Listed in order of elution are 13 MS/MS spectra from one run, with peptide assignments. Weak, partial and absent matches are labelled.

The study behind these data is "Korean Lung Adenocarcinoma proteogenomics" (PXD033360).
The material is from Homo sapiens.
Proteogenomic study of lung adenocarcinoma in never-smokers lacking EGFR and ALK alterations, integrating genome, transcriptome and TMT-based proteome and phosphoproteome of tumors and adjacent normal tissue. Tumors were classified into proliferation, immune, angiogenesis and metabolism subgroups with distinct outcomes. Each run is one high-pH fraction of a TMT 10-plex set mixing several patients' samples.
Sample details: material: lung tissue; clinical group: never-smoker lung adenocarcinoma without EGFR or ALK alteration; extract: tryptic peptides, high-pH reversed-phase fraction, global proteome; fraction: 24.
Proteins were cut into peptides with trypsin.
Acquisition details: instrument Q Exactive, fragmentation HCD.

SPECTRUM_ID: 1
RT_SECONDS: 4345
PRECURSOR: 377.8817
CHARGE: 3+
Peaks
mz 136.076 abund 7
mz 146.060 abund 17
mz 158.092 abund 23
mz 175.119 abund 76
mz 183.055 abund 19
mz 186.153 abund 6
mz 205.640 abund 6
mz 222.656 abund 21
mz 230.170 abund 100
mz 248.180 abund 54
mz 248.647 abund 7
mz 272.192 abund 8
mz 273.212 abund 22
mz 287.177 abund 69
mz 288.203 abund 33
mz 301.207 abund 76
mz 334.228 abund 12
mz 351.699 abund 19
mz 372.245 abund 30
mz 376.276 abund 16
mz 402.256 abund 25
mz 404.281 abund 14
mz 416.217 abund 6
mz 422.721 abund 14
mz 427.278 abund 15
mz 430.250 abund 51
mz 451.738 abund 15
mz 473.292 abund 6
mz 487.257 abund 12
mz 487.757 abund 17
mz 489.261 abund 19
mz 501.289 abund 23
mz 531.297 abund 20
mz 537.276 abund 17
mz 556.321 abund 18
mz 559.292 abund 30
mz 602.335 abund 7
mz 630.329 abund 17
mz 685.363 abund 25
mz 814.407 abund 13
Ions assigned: 230.170 whole tag; 175.119 y1; 301.207 b1; 287.177 y4(2+); 430.250 b2; 288.203 y2; 559.292 b3; 402.256 a2; 685.363 y5-17; 158.092 y1-17; 273.212 a1; 222.656 y3(2+); 531.297 a3; 351.699 y5(2+); 556.321 y4-17; 427.278 y3-17; 422.721 b5(2+); 814.407 y6-17; 416.217 y6(2+)
Top candidate: (tmt)-AEEERLR (70%); alternatively (tmt)-AEEERIR (30%)
The sequence fits with Ile and with Leu.
Measured neutral mass: 1130.623 Da

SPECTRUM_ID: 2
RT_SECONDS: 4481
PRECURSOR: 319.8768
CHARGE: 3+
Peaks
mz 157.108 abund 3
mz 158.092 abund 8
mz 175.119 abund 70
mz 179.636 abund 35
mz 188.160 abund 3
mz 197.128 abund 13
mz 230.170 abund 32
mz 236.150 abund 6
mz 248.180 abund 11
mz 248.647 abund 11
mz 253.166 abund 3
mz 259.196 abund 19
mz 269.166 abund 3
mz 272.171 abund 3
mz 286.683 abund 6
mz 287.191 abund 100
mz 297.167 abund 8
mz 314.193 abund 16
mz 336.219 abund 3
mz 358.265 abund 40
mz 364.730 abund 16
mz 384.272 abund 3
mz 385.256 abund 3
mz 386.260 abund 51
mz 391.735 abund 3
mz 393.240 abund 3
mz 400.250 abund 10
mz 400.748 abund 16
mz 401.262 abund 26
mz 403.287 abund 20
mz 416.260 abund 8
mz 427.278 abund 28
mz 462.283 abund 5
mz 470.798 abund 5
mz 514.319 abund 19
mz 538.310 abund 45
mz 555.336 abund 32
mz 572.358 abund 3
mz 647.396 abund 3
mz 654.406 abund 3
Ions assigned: 287.191 b1; 175.119 y1; 386.260 b2; 358.265 a2; 555.336 y5-17; 230.170 whole tag; 427.278 y3-17; 259.196 a1; 514.319 b4; 314.193 y2-17; 158.092 y1-17; 286.683 y5(2+); 157.108 y1-18; 572.358 y5; 654.406 y6-17; 336.219 y6(2+)
Top candidate: (tmt)-GVGALRR (98%)
Modified residues: a TMT 6/10/11-plex tag on the N-terminus
Mass error: +0.3 ppm
Intensity explained: 62%
Cleavages seen: 4 of 6
From protein: Putative uncharacterized protein LOC100128429 (Q6ZWC4)
Protein's organism: Homo sapiens
Measured neutral mass: 956.609 Da

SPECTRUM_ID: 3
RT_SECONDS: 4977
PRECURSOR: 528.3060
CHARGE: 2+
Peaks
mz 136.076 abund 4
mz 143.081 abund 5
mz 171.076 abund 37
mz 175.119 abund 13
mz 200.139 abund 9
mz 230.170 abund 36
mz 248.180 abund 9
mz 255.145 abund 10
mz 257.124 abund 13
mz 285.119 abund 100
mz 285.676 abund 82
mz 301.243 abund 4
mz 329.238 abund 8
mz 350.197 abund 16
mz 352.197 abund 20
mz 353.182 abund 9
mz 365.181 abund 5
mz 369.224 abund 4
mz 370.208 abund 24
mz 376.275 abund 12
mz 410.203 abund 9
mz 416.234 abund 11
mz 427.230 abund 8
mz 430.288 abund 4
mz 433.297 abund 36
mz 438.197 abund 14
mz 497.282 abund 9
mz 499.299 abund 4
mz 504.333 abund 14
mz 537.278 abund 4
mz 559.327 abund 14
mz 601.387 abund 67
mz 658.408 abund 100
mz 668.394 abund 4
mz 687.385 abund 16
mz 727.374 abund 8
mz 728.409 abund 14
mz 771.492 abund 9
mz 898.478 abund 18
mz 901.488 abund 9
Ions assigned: 230.170 whole tag; 352.197 y3-17; 687.385 b4; 559.327 b3; 175.119 y1; 255.145 y2-17; 497.282 y4; 727.374 y6; 329.238 b1; 301.243 a1; 369.224 y3; 430.288 b2
Top candidate: (tmt)-VTEQPPR (90%)
Modified residues: a TMT 6/10/11-plex tag on the N-terminus
Mass error: +0.0 ppm
Intensity explained: 18%
Cleavages seen: 5 of 6
From protein: UDP-glucose:glycoprotein glucosyltransferase 2 (UGGT2, Q9NYU1)
Protein's organism: Homo sapiens
Measured neutral mass: 1054.597 Da

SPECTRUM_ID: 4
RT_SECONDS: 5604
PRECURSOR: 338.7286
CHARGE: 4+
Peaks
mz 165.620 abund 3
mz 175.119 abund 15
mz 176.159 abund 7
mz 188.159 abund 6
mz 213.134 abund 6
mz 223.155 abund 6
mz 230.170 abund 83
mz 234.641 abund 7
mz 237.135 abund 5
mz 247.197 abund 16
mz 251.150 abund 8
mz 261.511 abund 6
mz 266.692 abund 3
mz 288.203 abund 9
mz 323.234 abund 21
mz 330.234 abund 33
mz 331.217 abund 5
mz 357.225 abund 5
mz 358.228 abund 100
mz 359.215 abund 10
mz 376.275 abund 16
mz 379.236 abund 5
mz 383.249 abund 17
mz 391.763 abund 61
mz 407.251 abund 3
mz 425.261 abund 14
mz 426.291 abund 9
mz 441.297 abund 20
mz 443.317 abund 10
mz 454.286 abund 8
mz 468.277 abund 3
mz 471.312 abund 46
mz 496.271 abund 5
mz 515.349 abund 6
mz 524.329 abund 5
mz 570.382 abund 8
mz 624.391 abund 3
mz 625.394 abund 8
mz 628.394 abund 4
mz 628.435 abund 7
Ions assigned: 358.228 b1; 230.170 whole tag; 391.763 y4(2+); 471.312 b2; 330.234 a1; 323.234 y3(2+); 441.297 y5(2+); 383.249 y4-17(2+); 376.275 y1; 443.317 a2; 251.150 int. HL; 454.286 b2-17; 570.382 b3; 628.435 y3-17; 223.155 int. HL-28; 515.349 y2-17; 261.511 y4(3+); 237.135 int. VH; 266.692 y2(2+); 407.251 int. HLR
Top candidate: (tmt)-QLVHLRK(tmt) (99%)
Modified residues: a TMT 6/10/11-plex tag on the N-terminus and a TMT 6/10/11-plex tag on K7
Mass error: -0.9 ppm
Intensity explained: 76%
Cleavages seen: 6 of 6
From protein: Charged multivesicular body protein 2b (CHMP2B, Q9UQN3)
Protein's organism: Homo sapiens
Measured neutral mass: 1350.885 Da

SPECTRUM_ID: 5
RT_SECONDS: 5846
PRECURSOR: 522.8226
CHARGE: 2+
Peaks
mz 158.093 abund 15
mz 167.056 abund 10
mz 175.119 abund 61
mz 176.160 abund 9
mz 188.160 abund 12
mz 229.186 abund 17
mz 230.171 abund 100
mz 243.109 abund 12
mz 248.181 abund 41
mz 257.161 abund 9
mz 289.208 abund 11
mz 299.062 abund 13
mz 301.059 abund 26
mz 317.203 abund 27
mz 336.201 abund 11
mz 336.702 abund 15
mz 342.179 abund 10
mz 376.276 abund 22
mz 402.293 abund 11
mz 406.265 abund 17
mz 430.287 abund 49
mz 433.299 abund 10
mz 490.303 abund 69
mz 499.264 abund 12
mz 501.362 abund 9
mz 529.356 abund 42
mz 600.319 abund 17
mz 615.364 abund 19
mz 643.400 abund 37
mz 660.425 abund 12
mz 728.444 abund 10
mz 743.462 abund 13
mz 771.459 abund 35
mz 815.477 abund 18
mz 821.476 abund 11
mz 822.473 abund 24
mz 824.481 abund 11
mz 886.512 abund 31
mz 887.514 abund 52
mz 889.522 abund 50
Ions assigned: 230.171 whole tag; 175.119 y1; 430.287 b2; 529.356 b3; 643.400 b4; 771.459 b5; 317.203 b1; 615.364 y5; 158.093 y1-17; 743.462 a5; 499.264 y4-17; 402.293 a2; 289.208 a1; 728.444 y6; 342.179 int. VNQ; 501.362 a3; 257.161 y2-17
Top candidate: (tmt)-SIVNQVR (99%)
Modified residues: a TMT 6/10/11-plex tag on the N-terminus
Mass error: +1.5 ppm
Intensity explained: 48%
Cleavages seen: 6 of 6
From protein: DDB1- and CUL4-associated factor 5 (DCAF5, Q96JK2)
Protein's organism: Homo sapiens
Measured neutral mass: 1043.631 Da

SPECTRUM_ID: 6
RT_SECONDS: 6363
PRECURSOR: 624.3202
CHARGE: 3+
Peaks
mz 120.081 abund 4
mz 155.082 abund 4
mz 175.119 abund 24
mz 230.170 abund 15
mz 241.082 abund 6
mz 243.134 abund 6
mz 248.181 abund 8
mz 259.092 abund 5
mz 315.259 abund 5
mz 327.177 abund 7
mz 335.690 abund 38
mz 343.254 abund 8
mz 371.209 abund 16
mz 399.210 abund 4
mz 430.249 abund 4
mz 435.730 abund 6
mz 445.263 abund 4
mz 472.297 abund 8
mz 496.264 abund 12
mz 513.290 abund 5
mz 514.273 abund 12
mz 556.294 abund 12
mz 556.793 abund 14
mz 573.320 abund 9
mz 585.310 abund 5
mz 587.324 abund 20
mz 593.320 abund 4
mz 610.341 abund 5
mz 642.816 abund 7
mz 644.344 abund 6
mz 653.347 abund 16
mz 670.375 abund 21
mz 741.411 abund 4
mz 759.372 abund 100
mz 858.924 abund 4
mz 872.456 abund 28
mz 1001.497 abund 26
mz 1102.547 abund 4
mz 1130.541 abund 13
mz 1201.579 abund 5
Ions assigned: 759.372 b5; 335.690 y7(2+); 872.456 b6; 1001.497 b7; 175.119 y1; 670.375 y7; 587.324 b3; 653.347 y7-17; 371.209 y8(2+); 230.170 whole tag; 556.793 y11(2+); 1130.541 b8; 496.264 int. PGAGGR; 556.294 y6-17; 573.320 y6; 343.254 b1; 472.297 b2; 642.816 y13(2+); 327.177 y7-17(2+); 435.730 y9(2+); 644.344 b4; 241.082 int. EE-18; 243.134 int. IE; 259.092 int. EE; 1201.579 b9; 315.259 a1; 741.411 y8; 155.082 int. PG; 1102.547 a8; 445.263 y4
Top candidate: (tmt)-LEDGDIEEAPGAGGRR (99%)
Modified residues: a TMT 6/10/11-plex tag on the N-terminus
Mass error: +0.2 ppm
Intensity explained: 89%
Cleavages seen: 12 of 15
From protein: FH1/FH2 domain-containing protein 1 (FHOD1, Q9Y613)
Protein's organism: Homo sapiens
Measured neutral mass: 1869.939 Da

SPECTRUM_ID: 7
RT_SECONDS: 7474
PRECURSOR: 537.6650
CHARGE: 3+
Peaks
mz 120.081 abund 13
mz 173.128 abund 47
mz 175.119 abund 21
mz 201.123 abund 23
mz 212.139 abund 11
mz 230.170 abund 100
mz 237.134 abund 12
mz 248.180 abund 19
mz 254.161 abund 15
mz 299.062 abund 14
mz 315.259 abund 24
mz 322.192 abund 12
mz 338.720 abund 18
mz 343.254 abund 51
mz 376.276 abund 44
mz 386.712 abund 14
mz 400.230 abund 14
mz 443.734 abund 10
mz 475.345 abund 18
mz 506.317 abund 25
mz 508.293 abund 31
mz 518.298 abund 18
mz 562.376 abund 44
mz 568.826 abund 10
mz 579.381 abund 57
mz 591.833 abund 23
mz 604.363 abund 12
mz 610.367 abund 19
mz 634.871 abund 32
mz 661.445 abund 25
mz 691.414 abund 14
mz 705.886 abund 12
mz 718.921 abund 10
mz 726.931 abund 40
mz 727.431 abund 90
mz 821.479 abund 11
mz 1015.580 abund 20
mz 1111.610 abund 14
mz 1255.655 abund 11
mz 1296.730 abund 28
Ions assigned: 230.170 whole tag; 579.381 b3-17; 343.254 b1; 562.376 y3; 376.276 y1; 634.871 y9(2+); 508.293 y7(2+); 661.445 y4; 315.259 a1; 1015.580 y7; 475.345 y2; 338.720 b4-17(2+); 821.479 y5; 568.826 b8(2+)
Top candidate: (tmt)-LPRPPC(cam)VSVK(tmt) (99%)
Modified residues: a TMT 6/10/11-plex tag on the N-terminus, carbamidomethylation on C6 and a TMT 6/10/11-plex tag on K10
Mass error: -0.7 ppm
Intensity explained: 47%
Cleavages seen: 7 of 9
From protein: Specifically androgen-regulated gene protein (SARG, Q9BW04)
Protein's organism: Homo sapiens
Measured neutral mass: 1609.973 Da

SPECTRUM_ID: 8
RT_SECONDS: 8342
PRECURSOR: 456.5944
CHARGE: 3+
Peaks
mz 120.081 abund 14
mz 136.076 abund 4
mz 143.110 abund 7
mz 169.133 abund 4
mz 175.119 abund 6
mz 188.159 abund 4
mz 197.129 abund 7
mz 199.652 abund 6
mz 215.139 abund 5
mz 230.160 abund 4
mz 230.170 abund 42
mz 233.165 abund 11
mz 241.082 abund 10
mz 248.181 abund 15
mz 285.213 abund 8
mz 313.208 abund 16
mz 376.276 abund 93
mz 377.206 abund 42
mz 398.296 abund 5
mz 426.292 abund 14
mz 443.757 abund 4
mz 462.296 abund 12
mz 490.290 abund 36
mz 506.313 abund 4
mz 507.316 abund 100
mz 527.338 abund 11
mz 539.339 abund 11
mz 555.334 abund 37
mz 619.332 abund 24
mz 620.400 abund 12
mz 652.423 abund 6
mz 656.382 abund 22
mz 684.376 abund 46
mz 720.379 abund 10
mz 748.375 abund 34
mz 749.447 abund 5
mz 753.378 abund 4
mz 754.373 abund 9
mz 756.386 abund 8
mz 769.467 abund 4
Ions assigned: 507.316 y2; 376.276 y1; 684.376 b4-64; 377.206 b1; 230.170 whole tag; 555.334 b3-64; 490.290 b2; 748.375 b4; 619.332 b3; 426.292 b2-64; 462.296 a2; 620.400 y3; 720.379 a4; 749.447 y4
Top candidate: (tmt)-M(ox)LEEIMK(tmt) (99%)
Modified residues: a TMT 6/10/11-plex tag on the N-terminus, oxidation on M1 and a TMT 6/10/11-plex tag on K7
Mass error: +0.6 ppm
Intensity explained: 71%
Cleavages seen: 6 of 6
From protein: Fibrinogen gamma chain (FGG, P02679)
Protein's organism: Homo sapiens
Measured neutral mass: 1366.761 Da

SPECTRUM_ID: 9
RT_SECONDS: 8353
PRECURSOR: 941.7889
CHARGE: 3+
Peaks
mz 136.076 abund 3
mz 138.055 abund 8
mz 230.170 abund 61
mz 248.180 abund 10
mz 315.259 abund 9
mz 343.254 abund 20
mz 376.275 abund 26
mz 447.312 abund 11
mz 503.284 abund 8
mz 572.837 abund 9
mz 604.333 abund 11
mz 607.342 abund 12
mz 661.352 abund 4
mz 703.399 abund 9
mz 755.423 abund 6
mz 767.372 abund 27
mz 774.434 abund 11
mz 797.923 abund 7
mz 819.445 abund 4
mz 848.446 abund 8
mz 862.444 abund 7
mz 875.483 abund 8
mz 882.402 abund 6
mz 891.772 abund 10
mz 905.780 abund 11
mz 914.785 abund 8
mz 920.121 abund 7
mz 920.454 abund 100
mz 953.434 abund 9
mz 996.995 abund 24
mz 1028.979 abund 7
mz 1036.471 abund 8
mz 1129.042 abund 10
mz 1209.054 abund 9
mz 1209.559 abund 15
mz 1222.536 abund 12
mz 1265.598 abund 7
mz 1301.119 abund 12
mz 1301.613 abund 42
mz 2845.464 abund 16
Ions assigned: 920.454 precursor-64(3+); 230.170 whole tag; 767.372 y4; 376.275 y1; 343.254 b1; 1222.536 y9-64; 607.342 y3; 774.434 b5; 604.333 b3; 447.312 y2; 703.399 b4; 953.434 y6; 315.259 a1; 572.837 b8(2+); 1036.471 y7-64; 503.284 b2; 875.483 b6; 862.444 b13(2+); 797.923 b12(2+); 882.402 y5; 136.076 imm. Y
Top candidate: (tmt)-LC(cam)TVATLRETYGEM(ox)ADC(cam)C(cam)AK(tmt) (99%)
Modified residues: a TMT 6/10/11-plex tag on the N-terminus, carbamidomethylation on C2, oxidation on M14, carbamidomethylation on C17, carbamidomethylation on C18 and a TMT 6/10/11-plex tag on K20
Mass error: -1.0 ppm
Intensity explained: 63%
Cleavages seen: 15 of 19
From protein: Albumin (ALB, P02768)
Protein's organism: Homo sapiens
Measured neutral mass: 2822.345 Da

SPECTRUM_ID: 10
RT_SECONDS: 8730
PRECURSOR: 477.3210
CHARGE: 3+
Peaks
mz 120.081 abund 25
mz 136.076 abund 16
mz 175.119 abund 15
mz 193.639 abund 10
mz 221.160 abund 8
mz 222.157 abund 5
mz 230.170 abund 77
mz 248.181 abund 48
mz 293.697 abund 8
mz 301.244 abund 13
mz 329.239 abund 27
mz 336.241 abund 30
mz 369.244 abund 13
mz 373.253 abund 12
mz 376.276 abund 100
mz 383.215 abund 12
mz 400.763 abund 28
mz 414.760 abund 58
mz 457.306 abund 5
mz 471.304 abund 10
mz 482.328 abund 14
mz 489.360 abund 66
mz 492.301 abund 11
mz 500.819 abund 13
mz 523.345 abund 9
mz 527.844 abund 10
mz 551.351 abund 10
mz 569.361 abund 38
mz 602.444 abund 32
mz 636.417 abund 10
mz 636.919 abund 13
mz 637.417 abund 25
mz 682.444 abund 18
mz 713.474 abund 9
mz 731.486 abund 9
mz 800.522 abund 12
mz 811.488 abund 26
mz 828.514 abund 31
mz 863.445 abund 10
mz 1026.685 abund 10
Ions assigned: 376.276 y1; 230.170 whole tag; 489.360 y2; 414.760 b5(2+); 569.361 b3-17; 602.444 y3; 828.514 b5; 811.488 b5-17; 682.444 b4-17; 482.328 b2-17; 800.522 a5; 193.639 b1(2+); 1026.685 y7-18; 527.844 b7(2+); 471.304 b6(2+); 731.486 y4; 713.474 y4-18; 293.697 b3(2+)
Top candidate: (tmt)-RLSLELLK(tmt) (99%)
Modified residues: a TMT 6/10/11-plex tag on the N-terminus and a TMT 6/10/11-plex tag on K8
Mass error: -1.5 ppm
Intensity explained: 60%
Cleavages seen: 6 of 7
From protein: Serine/threonine-protein kinase mTOR (MTOR, P42345)
Protein's organism: Homo sapiens
Measured neutral mass: 1428.941 Da

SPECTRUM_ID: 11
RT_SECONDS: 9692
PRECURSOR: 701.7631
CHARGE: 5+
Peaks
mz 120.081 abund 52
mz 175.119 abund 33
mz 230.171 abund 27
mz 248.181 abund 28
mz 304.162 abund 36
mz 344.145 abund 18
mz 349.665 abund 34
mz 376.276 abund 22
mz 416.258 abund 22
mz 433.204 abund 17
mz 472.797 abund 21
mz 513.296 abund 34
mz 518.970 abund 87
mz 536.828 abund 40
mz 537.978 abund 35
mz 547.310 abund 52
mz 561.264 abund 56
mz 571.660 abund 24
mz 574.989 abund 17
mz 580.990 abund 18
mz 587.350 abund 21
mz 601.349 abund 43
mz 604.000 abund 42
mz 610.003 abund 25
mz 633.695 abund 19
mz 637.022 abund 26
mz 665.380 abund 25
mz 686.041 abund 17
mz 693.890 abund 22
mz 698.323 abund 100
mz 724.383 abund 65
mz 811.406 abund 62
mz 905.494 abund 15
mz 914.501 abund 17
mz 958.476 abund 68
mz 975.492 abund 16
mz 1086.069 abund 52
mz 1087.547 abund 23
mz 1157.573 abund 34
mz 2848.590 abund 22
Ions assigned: 698.323 y5; 958.476 y7; 811.406 y6; 561.264 y4; 120.081 imm. F; 601.349 b8(2+); 536.828 b7(2+); 304.162 y2; 1157.573 y9; 349.665 y5(2+); 175.119 y1; 230.171 whole tag; 665.380 b9(2+); 416.258 b5(2+); 693.890 b10(2+); 472.797 b6(2+); 344.145 int. VED; 433.204 y3
Top candidate: (tmt)-RGIQFLQEQGM(ox)LGTSVEDIAQFLHQEER (99%)
Modified residues: a TMT 6/10/11-plex tag on the N-terminus and oxidation on M11
Mass error: +3.5 ppm
Intensity explained: 51%
Cleavages seen: 14 of 27
From protein: Brefeldin A-inhibited guanine nucleotide-exchange protein 2 (ARFGEF2, Q9Y6D5)
Protein's organism: Homo sapiens
Measured neutral mass: 3503.779 Da

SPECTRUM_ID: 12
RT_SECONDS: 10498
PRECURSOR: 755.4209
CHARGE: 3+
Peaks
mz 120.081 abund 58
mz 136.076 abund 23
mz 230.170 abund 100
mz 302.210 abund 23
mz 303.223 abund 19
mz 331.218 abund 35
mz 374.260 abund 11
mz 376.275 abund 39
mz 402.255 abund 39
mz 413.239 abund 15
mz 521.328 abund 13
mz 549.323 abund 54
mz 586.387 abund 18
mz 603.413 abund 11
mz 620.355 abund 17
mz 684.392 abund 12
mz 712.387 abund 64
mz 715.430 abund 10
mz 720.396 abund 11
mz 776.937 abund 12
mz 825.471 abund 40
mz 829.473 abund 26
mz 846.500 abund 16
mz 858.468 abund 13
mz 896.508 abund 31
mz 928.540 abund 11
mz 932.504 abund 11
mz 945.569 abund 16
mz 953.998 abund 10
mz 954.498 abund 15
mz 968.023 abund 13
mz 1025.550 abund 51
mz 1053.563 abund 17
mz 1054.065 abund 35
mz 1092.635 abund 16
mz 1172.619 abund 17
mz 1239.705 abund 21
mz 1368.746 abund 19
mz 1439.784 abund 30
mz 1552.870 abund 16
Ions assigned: 230.170 whole tag; 712.387 b4; 120.081 imm. F; 549.323 b3; 1025.550 b7; 825.471 b5; 376.275 y1; 402.255 b2; 331.218 b1; 896.508 b6; 1439.784 y10; 829.473 y5-17; 136.076 imm. Y; 302.210 y3(2+); 1239.705 y8; 1368.746 y9; 303.223 a1; 586.387 y3-17; 620.355 y8(2+); 1172.619 b8; 945.569 y6; 1552.870 y11; 1092.635 y7; 846.500 y5; 521.328 a3; 858.468 y12(2+); 776.937 y11(2+); 684.392 a4; 374.260 a2; 928.540 y6-17; 720.396 y10(2+); 603.413 y3; 715.430 y4-17
Top candidate: (tmt)-TAFYLAEFFVNEARK(tmt) (99%)
Modified residues: a TMT 6/10/11-plex tag on the N-terminus and a TMT 6/10/11-plex tag on K15
Mass error: +0.1 ppm
Intensity explained: 89%
Cleavages seen: 12 of 14
From protein: Gamma-glutamyl hydrolase (GGH, Q92820)
Protein's organism: Homo sapiens
Measured neutral mass: 2263.241 Da

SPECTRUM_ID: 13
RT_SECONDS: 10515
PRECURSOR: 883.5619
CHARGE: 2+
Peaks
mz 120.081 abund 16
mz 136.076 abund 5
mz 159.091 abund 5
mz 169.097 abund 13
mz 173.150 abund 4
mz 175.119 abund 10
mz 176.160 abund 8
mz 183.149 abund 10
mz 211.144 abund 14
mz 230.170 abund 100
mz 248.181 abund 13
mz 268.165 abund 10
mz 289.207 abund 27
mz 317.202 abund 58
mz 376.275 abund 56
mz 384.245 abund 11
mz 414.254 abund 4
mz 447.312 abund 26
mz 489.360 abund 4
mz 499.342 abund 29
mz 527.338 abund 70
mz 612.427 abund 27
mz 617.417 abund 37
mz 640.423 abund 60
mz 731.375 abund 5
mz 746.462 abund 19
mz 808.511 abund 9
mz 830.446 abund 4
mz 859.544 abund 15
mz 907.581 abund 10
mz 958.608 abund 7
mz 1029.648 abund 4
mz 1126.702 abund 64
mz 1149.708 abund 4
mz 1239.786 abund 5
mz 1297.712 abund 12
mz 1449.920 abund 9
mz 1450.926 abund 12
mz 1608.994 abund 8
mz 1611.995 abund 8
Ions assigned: 230.170 whole tag; 527.338 b3; 1126.702 y9; 640.423 b4; 317.202 b1; 376.275 y1; 617.417 y4; 499.342 a3; 289.207 a1; 612.427 a4; 447.312 y2; 746.462 y5; 859.544 y6; 211.144 int. PL; 169.097 int. PA; 1450.926 y12+i; 268.165 int. PAV; 183.149 int. PL-28; 907.581 b7; 808.511 b6; 1449.920 y12; 958.608 y7; 1239.786 y10; 414.254 b2; 1149.708 b9; 1029.648 y8
Top candidate: (tmt)-SPLLPAVLEGLAK(tmt) (99%)
Modified residues: a TMT 6/10/11-plex tag on the N-terminus and a TMT 6/10/11-plex tag on K13
Mass error: -1.5 ppm
Intensity explained: 86%
Cleavages seen: 11 of 12
From protein: Nucleolar complex protein 3 homolog (NOC3L, Q8WTT2)
Protein's organism: Homo sapiens
Measured neutral mass: 1765.109 Da